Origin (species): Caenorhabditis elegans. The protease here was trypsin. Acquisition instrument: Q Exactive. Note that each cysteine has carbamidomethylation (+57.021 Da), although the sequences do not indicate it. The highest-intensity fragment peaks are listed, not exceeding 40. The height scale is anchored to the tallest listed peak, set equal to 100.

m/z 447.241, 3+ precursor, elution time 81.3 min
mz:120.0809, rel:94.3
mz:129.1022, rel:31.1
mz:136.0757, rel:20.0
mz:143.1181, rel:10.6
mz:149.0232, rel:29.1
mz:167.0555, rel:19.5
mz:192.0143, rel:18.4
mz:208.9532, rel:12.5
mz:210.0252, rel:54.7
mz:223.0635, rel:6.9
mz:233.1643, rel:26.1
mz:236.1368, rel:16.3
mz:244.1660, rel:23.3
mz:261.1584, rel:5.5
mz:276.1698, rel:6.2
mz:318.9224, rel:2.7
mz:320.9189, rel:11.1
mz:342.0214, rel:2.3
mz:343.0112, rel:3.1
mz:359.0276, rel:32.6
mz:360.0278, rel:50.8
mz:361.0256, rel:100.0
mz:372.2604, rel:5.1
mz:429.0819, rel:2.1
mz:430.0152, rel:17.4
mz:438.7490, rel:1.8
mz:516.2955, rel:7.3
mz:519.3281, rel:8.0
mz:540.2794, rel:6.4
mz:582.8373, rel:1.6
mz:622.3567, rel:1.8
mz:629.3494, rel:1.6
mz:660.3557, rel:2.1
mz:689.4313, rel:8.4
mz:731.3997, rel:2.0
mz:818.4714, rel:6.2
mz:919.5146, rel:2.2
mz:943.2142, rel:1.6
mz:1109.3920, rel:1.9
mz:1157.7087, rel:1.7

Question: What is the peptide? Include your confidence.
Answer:
1. FLCTEGLFKPK [0.99]

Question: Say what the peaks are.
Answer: y2 244.17, y3 372.26, y4 519.33, y6 689.43, y7 818.47, y8 919.51, y9^2+ 540.28, b2 261.16, y1-H2O 129.10, a2 233.16, F immonium 120.08

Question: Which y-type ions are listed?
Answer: y2, y3, y4, y6, y7, y8 and y9.

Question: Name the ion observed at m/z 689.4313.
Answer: m/z 689.4313: y6, the last 6 residues (GLFKPK), charge 1+.

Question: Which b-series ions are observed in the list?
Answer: b2.